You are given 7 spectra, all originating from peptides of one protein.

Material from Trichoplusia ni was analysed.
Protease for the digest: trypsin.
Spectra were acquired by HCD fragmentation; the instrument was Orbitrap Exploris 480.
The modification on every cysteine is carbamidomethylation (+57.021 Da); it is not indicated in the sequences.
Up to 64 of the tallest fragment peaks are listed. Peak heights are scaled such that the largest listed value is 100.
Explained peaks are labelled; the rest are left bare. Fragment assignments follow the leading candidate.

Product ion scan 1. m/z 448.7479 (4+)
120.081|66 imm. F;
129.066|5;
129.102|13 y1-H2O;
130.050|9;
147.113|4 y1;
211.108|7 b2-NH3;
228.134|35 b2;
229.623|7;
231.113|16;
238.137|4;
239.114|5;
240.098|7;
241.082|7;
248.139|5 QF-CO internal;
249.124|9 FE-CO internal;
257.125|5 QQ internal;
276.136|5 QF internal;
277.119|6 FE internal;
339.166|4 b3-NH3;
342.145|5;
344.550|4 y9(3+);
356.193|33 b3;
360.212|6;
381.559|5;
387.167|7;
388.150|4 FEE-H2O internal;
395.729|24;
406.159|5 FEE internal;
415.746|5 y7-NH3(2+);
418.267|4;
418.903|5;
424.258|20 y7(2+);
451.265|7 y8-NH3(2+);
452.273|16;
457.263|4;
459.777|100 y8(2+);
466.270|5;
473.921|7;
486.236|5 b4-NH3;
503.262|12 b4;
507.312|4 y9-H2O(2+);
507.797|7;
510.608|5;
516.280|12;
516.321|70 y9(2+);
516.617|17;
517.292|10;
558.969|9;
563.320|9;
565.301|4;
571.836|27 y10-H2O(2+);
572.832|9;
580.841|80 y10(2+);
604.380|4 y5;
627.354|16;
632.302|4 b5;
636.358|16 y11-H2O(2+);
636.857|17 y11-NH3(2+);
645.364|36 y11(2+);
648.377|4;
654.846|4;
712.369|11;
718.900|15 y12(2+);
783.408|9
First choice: VQQFEELASRVTRTK
P(correct): 99%

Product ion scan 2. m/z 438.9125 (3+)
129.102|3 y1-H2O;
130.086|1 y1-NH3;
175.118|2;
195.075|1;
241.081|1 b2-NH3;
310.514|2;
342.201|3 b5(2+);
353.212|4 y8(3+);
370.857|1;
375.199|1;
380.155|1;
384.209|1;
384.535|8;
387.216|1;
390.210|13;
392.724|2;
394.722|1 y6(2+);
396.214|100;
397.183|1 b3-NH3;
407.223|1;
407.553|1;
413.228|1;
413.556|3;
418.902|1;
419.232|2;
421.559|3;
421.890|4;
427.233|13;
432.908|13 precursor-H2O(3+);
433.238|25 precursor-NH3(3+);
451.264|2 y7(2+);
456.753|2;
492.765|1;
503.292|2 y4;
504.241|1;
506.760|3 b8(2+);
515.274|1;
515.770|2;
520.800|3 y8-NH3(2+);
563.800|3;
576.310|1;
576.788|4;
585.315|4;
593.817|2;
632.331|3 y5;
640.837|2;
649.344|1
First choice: QERLREAERK
P(correct): 99%

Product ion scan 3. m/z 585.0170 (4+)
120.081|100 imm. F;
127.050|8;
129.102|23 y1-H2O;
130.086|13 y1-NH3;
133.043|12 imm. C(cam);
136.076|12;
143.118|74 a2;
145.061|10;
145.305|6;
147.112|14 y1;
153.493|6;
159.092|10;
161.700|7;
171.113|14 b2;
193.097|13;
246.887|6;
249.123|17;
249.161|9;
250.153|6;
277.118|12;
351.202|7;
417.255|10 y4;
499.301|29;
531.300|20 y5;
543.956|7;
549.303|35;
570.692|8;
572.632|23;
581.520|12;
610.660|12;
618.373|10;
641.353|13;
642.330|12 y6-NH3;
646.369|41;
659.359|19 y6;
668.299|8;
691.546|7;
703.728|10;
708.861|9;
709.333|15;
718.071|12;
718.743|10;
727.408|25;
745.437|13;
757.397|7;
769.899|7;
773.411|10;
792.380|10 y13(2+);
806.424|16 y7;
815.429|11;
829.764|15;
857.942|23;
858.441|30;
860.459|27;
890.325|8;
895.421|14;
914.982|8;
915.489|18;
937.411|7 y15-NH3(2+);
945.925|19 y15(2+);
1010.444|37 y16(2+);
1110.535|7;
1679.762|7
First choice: AVFECFDKFEEEFQNGRGK
P(correct): 90%

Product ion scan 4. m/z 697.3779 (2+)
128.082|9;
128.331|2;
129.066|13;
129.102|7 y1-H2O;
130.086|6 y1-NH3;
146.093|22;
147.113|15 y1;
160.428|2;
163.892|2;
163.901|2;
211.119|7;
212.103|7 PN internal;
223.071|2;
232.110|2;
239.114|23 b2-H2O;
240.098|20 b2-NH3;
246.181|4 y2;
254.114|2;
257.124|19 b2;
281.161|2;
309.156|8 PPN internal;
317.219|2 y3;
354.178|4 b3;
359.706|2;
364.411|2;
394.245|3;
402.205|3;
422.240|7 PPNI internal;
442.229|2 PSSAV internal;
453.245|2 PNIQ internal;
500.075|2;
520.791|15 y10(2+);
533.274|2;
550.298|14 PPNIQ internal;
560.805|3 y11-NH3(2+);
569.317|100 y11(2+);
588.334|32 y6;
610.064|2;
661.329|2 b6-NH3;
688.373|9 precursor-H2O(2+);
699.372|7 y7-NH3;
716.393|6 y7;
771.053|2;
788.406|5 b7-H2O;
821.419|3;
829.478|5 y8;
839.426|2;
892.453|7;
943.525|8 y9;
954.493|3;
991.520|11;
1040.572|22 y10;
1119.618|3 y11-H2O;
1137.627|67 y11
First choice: QQPPNIQPSSAVK
P(correct): 99%

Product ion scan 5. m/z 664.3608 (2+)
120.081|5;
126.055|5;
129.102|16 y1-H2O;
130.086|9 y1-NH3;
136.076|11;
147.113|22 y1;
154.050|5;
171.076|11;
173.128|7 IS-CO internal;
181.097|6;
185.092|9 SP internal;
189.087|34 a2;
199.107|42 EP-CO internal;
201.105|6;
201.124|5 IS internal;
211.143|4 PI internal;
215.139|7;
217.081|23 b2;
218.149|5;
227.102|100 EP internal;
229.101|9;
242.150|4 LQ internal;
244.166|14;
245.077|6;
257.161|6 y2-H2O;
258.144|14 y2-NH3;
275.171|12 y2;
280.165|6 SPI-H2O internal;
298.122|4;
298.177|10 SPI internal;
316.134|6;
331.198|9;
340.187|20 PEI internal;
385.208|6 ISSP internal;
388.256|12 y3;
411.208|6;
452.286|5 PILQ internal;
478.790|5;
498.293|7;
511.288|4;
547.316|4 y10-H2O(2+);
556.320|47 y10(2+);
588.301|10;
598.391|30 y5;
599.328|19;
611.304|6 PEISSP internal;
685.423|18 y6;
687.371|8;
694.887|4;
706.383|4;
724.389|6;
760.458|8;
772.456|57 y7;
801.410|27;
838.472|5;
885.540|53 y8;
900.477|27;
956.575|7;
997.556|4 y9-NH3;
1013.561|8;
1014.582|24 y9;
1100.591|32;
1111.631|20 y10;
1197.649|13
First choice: SEPEISSPILQK
P(correct): 99%

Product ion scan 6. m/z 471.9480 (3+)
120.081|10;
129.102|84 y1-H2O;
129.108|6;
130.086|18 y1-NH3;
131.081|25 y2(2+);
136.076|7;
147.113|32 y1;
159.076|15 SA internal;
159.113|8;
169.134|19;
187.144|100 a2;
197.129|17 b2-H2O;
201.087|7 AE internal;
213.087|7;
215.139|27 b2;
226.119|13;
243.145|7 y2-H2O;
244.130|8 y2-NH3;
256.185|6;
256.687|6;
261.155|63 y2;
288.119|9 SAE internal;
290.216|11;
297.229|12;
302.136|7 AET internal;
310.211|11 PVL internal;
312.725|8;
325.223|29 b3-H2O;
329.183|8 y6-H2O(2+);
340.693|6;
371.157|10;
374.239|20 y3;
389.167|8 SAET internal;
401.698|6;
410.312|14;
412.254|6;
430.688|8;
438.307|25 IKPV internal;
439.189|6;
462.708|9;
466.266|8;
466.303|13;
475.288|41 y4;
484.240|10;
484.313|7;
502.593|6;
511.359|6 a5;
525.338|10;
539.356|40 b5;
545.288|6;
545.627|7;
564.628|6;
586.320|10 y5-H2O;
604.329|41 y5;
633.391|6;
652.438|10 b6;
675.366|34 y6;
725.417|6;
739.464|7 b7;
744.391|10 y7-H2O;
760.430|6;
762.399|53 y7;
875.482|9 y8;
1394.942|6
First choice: TIKPVLSAETLNK
P(correct): 99%

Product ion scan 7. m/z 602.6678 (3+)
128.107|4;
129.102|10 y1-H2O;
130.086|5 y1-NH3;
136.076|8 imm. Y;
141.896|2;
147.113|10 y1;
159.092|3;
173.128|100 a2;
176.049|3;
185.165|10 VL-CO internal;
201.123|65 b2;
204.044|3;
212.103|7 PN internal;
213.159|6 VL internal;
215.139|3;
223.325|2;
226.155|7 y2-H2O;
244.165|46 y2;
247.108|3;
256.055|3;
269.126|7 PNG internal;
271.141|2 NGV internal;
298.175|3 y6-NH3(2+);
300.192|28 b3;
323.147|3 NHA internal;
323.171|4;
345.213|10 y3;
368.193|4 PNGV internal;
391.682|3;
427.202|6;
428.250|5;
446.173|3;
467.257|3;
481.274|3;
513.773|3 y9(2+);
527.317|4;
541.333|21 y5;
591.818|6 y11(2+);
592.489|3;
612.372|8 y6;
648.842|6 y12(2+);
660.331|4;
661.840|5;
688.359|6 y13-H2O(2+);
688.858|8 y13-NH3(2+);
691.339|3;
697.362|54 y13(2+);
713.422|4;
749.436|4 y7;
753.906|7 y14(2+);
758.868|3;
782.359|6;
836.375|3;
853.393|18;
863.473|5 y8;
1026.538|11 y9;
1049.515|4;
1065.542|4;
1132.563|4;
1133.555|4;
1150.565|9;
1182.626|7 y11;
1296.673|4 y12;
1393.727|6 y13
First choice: TVVLPNGVYNHAPVTPK
P(correct): 99%

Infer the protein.
Inner centromere protein A isoform X1 (LOC113502905, A0A7E5WIE1).

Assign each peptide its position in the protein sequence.
AVFECFDKFEEEFQNGRGK (28-46), SEPEISSPILQK (360-371), TVVLPNGVYNHAPVTPK (411-427), QQPPNIQPSSAVK (493-505), VQQFEELASRVTRTK (508-522), TIKPVLSAETLNK (543-555), QERLREAERK (673-682).

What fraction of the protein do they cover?
Of the 873 residues in the protein, the peptides cover 99, or 11%.